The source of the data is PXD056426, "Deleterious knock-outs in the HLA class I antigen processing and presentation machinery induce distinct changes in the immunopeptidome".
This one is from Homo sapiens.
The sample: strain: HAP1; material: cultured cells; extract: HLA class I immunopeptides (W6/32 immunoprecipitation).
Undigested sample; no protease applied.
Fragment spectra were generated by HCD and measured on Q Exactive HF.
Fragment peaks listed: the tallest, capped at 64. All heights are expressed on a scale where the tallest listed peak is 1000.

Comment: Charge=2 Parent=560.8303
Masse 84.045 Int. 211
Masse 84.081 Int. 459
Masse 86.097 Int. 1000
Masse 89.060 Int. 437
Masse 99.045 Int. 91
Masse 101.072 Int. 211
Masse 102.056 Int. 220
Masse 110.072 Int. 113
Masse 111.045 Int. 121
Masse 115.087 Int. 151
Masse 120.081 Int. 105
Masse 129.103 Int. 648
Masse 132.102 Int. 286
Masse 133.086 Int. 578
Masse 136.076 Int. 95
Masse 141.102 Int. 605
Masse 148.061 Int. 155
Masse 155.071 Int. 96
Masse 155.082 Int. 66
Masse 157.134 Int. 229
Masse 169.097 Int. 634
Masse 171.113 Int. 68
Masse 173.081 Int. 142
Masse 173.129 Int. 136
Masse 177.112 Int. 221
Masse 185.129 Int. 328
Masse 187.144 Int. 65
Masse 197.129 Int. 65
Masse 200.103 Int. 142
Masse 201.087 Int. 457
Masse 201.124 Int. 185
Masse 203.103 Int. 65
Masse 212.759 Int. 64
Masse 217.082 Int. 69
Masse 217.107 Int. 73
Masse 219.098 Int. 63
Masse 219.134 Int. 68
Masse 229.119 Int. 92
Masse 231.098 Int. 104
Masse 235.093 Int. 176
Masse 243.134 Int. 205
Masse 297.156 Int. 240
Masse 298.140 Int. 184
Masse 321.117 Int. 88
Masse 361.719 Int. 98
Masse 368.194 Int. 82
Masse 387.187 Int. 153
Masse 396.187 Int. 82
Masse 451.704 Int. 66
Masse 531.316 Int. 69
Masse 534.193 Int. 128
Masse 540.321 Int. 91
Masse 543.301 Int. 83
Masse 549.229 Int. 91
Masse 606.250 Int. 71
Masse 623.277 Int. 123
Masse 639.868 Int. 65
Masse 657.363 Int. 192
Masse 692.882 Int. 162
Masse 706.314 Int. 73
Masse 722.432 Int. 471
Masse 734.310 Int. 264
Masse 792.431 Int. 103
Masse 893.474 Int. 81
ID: IAVDPRHLSL, probability 0.85
Mods: none | Calculated monoisotopic mass: 1119.6400 Da | Mass error: +5.4 ppm | Intensity explained: 22% | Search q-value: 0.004 | Protein's organism: Homo sapiens
Fragment matches:
- imm(L/I), 86.097
- imm(H), 110.072
- y1+, 132.102
- a2+, 157.134
- b2+, 185.129
- y2-H2O+, 201.124
- y2+, 219.134
- y6++, 361.719
- y6+, 722.432